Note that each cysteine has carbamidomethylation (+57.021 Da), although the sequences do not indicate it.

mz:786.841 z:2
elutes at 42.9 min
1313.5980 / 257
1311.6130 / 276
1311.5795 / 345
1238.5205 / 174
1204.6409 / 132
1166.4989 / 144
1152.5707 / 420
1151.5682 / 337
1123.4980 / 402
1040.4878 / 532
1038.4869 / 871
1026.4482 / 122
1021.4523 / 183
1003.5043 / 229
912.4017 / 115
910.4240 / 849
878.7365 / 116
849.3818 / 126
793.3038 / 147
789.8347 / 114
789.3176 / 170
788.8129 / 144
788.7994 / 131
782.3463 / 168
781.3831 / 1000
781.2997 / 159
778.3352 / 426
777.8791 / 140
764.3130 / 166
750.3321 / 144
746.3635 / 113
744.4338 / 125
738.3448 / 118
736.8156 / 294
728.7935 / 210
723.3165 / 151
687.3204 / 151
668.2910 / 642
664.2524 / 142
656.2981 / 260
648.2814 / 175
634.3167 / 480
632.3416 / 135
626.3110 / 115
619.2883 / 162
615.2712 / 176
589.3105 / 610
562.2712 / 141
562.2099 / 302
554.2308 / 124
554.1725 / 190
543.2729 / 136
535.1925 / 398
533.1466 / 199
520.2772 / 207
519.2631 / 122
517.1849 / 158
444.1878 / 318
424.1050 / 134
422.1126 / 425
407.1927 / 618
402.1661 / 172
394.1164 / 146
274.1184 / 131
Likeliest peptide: TCCLQEFNIMEK
Chance of being right: 99%
Elemental formula: C65H105N17O22S3 | Calculated mass: 1571.6782 Da | Intensity explained: 46%
Fragment ions: y3 407.19 | y4 520.28 | y5 634.32 | y6 781.38 | y7 910.42 | y8 1038.49 | y9 1151.57 | y10 1311.61 | y10^2 656.30 | b3 422.11 | b4 535.19 | b9 1166.50 | y8-NH3 1021.45 | b4-H2O 517.18 | a3 394.12 | p-NH3^2 778.34 | int. CL 274.12 | int. CCLQ 562.21 | y9 13C 1152.57

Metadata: Recorded for this sample: organism: Macaca fascicularis; material: sperm. Digestion of the proteins employed trypsin. MS used: timsTOF Pro.